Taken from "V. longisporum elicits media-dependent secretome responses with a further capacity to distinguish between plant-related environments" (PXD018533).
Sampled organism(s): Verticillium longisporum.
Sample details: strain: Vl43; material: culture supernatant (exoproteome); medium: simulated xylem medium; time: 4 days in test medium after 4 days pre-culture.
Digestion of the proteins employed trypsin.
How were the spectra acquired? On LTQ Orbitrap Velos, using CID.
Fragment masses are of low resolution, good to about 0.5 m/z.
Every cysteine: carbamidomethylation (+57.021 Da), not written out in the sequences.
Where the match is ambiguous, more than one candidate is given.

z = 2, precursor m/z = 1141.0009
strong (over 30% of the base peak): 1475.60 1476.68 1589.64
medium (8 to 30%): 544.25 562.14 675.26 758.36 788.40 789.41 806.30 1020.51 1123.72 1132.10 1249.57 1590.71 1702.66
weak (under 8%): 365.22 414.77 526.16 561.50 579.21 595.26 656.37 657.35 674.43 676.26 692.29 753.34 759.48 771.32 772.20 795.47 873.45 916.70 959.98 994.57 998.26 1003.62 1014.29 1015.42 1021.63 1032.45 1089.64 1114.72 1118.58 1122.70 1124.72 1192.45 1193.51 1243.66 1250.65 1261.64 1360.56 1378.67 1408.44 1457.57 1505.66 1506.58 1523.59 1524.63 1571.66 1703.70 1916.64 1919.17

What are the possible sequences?
QFSSEINPEGGDFDYTEAFK
Confidence: confident, 99%

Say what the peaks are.
365.22 is y3 | 562.14 is b5-17 | 579.21 is b5 | 595.26 is y5 | 674.43 is b6-18 | 675.26 is b6-17 | 676.26 is b6-17 13C | 692.29 is b6 | 758.36 is y6 | 759.48 is y6 13C | 788.40 is b7-18 | 806.30 is b7 | 873.45 is y7 | 959.98 is y17^2 | 1003.62 is y18^2 | 1014.29 is b9-18 | 1015.42 is b9-17 | 1020.51 is y8 | 1021.63 is y8 13C | 1032.45 is b9 | 1089.64 is b10 | 1132.10 is parent-18^2 | 1192.45 is y10 | 1193.51 is y10 13C | 1249.57 is y11 | 1250.65 is y11 13C | 1261.64 is b12 | 1360.56 is y12-18 | 1378.67 is y12 | 1457.57 is y13-18 | 1475.60 is y13 | 1476.68 is y13 13C | 1505.66 is b14-18 | 1523.59 is b14 | 1524.63 is b14 13C | 1571.66 is y14-18 | 1589.64 is y14 | 1590.71 is y14 13C | 1702.66 is y15 | 1703.70 is y15 13C | 1916.64 is b17

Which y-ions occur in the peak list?
y3, y5, y6, y7, y8, y10, y11, y12, y13, y14, y15, y17 and y18.

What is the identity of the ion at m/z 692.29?
It is b6 at m/z 692.29: the first 6 residues (QFSSEI), charge 1+.